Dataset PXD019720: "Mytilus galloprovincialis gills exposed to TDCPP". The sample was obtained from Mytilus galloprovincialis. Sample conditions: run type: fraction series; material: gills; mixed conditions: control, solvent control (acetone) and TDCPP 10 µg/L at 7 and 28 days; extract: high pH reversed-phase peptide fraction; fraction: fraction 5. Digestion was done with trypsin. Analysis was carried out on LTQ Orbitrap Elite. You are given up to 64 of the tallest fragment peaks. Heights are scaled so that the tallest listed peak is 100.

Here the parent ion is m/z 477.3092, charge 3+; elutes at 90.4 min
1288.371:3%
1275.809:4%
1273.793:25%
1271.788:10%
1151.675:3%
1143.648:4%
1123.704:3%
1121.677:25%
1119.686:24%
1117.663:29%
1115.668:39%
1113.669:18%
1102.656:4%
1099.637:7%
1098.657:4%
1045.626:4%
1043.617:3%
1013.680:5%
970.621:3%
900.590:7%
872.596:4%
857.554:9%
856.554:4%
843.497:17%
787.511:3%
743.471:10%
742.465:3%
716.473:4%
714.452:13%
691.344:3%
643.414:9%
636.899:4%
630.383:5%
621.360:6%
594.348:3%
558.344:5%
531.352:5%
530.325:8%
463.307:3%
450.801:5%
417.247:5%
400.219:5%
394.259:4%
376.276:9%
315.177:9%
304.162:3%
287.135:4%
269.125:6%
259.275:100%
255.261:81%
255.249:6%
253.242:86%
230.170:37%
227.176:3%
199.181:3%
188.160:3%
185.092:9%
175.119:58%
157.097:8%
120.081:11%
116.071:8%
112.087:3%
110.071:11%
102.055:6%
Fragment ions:
102.055 imm. E
112.087 imm. R-NH3
175.119 y1
230.170 whole tag
287.135 y2-NH3
304.162 y2
394.259 b3^2
400.219 y3-NH3
417.247 y3
450.801 b4^2
530.325 y4
643.414 y5
714.452 y6
716.473 b2
787.511 b3
843.497 y7
872.596 a4
900.590 b4
1013.680 b5
Ranked matches:
* [TMT6plex]-K[TMT6plex]EAILLER (99%)
Modified residues: a TMT 6/10/11-plex tag on the N-terminus and a TMT 6/10/11-plex tag on K1 | Calculated mass: 1428.9070 Da | Error: -0.9 ppm | Intensity explained: 24% | Protein: ATP synthase F(0) complex subunit e, mitochondrial (MGAL_10B020123, A0A8B6H2X2) | Position in protein: 40-47 | Observed mass: 1428.906 Da | Residues whose order the peaks leave open: none